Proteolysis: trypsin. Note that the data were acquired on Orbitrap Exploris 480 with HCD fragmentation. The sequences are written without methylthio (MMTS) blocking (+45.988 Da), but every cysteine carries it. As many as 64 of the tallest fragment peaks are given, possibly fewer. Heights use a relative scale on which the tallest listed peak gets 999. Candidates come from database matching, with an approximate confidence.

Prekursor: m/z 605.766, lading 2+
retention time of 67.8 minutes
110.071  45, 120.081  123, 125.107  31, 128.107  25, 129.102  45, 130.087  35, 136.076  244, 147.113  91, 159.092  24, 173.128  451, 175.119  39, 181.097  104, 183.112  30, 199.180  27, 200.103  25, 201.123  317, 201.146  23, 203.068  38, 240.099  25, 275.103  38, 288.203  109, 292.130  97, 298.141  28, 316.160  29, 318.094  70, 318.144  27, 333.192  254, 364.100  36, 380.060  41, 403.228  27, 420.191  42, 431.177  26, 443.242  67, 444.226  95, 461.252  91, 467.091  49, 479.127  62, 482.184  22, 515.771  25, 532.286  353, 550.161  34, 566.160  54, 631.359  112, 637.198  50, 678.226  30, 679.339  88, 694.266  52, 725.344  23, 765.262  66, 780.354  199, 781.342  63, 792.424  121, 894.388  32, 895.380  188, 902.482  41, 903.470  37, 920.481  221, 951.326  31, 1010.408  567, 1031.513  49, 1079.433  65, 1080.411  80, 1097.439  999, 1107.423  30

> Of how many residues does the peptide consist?
It contains 10 residues.

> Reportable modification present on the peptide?
No, none.

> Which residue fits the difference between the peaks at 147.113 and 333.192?
Measured gap 186.079 versus residue mass 186.079: a match to tryptophan (W).

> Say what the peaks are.
147.11 -> y1 +K, 333.19 -> y2 +W, 461.25 -> y3 +Q, 532.29 -> y4 +A, 631.36 -> y5 +V, 780.35 -> y6 +C, 895.38 -> y7 +D, 1010.41 -> y8 +D, 1097.44 -> y9 +S, 201.12 -> b2 +IS, 431.18 -> b4 +DD, 129.10 -> y1-H2O, 130.09 -> y1-NH3, 443.24 -> y3-H2O, 444.23 -> y3-NH3, 1079.43 -> y9-H2O, 1080.41 -> y9-NH3, 183.11 -> b2-H2O, 298.14 -> b3-H2O, 173.13 -> a2, 200.10 -> int(AQ), 203.07 -> int(SD), 318.09 -> int(SDD), 364.10 -> int(DCV), 380.06 -> int(DDC), 467.09 -> int(SDDC), 479.13 -> int(DDCV), 159.09 -> Imm-W

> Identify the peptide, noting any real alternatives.
1. ISDDCVAQWK, 99%

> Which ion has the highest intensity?
The annotation at m/z 1097.439 is y9, which stands for the last 9 residues (SDDCVAQWK), charge 1+.